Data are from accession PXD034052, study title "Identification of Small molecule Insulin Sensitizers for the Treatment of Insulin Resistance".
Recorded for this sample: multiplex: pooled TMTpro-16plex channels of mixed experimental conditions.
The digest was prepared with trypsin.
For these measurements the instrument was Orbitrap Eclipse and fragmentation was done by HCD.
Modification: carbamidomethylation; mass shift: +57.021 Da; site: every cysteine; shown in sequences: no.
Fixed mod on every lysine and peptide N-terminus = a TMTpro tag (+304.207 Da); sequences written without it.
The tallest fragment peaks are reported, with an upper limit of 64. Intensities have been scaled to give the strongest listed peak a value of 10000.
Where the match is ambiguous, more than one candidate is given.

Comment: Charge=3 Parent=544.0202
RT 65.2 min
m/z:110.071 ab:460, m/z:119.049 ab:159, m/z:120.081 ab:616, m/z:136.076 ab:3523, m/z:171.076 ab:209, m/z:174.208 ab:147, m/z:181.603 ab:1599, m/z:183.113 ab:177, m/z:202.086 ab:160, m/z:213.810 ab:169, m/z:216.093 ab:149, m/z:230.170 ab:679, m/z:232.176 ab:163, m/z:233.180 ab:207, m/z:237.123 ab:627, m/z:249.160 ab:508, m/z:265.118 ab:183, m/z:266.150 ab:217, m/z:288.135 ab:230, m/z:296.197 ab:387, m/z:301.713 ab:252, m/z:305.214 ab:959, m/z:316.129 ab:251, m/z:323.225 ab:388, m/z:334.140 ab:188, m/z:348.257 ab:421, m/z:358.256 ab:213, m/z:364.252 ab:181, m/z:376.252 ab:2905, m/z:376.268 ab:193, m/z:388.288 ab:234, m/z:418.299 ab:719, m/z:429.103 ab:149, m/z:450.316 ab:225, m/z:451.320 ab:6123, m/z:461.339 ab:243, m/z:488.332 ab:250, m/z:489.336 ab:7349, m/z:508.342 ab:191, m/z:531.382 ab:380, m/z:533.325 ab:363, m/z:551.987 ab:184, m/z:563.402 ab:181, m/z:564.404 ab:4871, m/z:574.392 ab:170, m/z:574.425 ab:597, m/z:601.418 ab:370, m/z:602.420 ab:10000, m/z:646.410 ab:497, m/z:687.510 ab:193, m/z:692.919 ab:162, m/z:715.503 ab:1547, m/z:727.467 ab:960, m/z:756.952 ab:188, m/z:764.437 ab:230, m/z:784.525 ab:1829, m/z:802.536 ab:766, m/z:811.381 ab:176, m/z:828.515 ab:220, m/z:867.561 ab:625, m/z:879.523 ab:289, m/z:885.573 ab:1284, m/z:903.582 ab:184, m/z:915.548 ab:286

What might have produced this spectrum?
1. ALLLSTYIK	99%

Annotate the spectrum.
136.08,Y immonium
237.12,internal-TY-CO
265.12,internal-TY
305.21,tag ion
348.26,a1
376.25,b1
451.32,y1
461.34,a2
489.34,b2
564.40,y2
574.43,a3
602.42,b3
687.51,a4
715.50,b4
727.47,y3
784.53,b5-H2O
802.54,b5
828.52,y4
885.57,b6-H2O
903.58,b6
915.55,y5

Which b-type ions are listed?
b1, b2, b3, b4, b5 and b6.

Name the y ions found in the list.
y1, y2, y3, y4 and y5.

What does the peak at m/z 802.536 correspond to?
m/z 802.536: b5, the first 5 residues (ALLLS), charge 1+.

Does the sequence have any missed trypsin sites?
The peptide contains none.